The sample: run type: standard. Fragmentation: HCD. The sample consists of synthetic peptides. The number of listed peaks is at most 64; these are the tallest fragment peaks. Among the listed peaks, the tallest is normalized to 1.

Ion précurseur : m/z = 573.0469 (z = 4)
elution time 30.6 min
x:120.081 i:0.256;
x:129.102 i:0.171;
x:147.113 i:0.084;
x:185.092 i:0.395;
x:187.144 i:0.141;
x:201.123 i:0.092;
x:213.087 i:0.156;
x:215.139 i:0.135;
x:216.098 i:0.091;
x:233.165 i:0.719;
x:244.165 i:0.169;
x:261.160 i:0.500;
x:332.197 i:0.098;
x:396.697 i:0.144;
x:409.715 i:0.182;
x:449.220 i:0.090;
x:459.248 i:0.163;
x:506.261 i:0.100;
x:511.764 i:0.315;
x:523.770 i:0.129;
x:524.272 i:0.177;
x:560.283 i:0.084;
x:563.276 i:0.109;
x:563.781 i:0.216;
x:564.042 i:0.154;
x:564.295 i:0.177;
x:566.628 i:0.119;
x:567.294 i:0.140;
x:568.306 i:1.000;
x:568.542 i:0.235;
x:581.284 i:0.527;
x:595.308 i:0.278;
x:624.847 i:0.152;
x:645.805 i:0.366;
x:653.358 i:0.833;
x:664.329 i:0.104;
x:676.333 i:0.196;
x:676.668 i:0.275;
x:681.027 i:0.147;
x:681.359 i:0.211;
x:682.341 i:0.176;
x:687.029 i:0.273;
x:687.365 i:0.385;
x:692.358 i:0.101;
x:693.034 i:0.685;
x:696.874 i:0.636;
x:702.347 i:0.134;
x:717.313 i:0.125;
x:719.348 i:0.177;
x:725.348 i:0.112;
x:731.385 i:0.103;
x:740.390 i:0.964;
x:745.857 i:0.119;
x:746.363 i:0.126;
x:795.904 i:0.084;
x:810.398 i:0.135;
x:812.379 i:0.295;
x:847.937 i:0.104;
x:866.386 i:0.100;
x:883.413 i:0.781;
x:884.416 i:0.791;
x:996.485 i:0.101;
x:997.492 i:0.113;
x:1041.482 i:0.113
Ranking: {"DPPTLASQSSGIISMSHHAKPK": "99%"}
Mods: none
Formula: C98H161N29O32S
Monoisotopic mass: 2288.1583 Da
Matched intensity: 47%
Bond coverage: 12 of 21
Measured neutral mass: 2288.158 Da
Order not shown by the fragments: D1-P2, P3-L5, S14-K20
Assignments:
129.102  y1-H2O
147.113  y1
185.092  a2
187.144  internal TL-CO
201.123  internal IS
213.087  b2
215.139  internal TL
216.098  internal SQ
244.165  y2
506.261  b5-H2O
511.764  y9++
524.272  b5
568.306  y10++
568.542  parent-H2O++++
595.308  b6
624.847  y11++
653.358  y12++
664.329  b7-H2O
682.341  b7
693.034  y20+++
696.874  y13++
731.385  y14-H2O++
740.390  y14++
795.904  y15-NH3++
810.398  b8
847.937  y16++
1041.482  b11